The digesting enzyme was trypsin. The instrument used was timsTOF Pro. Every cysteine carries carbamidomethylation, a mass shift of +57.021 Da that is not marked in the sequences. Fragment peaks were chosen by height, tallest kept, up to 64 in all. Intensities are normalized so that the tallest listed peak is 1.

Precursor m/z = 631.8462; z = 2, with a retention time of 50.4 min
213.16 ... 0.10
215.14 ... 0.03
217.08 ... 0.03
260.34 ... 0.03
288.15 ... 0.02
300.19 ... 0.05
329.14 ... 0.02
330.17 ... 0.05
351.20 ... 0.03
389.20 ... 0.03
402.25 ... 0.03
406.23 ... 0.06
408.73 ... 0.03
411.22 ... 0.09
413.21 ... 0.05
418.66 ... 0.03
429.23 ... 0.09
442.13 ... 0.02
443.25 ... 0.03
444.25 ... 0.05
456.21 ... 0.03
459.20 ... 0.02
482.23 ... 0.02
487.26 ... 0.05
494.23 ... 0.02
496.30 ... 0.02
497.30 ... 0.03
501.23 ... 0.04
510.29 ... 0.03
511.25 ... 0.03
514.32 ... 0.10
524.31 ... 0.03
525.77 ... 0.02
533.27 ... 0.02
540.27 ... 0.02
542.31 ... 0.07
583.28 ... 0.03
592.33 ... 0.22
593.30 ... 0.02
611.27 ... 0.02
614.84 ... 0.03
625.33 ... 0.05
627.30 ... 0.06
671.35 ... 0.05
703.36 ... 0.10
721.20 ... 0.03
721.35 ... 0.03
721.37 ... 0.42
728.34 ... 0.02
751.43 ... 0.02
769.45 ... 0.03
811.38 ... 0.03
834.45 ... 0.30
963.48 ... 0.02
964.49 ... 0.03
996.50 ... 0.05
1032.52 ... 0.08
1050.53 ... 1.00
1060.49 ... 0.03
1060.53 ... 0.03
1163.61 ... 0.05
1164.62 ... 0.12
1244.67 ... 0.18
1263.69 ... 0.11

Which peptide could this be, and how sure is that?
VLSELESVTTGK, 99%

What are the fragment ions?
213.16 is b2, 300.19 is b3, 330.17 is internal-LSE, 389.20 is y4-NH3, 406.23 is y4, 408.73 is y8-H2O++, 411.22 is b4-H2O, 429.23 is b4, 443.25 is internal-LSEL, 514.32 is a5, 524.31 is b5-H2O, 525.77 is y10++, 542.31 is b5, 592.33 is y6, 671.35 is b6, 703.36 is y7-H2O, 721.37 is y7, 834.45 is y8, 963.48 is y9, 1032.52 is y10-H2O, 1050.53 is y10, 1163.61 is y11

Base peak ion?
You are looking at y10 at m/z 1050.53, which corresponds to the last 10 residues (SELESVTTGK), charge 1+.

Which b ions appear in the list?
b2, b3, b4, b5 and b6.

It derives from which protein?
Glutamine synthetase type III (BKM63_12630, A0A1J7BRR6), residues 420 to 431 (other genes whose proteins hold it: 1).

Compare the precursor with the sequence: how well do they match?
The calculated m/z equals 631.8456; accordingly, the error equals +1.0 ppm.